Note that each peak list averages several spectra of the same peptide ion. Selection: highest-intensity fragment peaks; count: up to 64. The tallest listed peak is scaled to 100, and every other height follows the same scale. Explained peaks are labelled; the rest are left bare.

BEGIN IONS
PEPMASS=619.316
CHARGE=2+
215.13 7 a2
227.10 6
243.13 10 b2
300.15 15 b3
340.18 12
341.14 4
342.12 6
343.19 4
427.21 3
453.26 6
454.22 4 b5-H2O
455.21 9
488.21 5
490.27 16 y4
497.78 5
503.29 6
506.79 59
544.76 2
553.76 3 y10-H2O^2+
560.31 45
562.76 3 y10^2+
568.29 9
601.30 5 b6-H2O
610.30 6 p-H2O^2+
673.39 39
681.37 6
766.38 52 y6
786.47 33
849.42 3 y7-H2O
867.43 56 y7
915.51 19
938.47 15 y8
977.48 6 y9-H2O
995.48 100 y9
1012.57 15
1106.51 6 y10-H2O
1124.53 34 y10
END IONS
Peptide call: IEGATFEMLAR (confident)
Calculated monoisotopic mass: 1236.6173 Da; Explained intensity: 54%; Bonds covered: 6 of 10; Residues the ladder does not order: F6-E7, M8-R11

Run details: The specimen is from Zea mays. Fragmented by CID.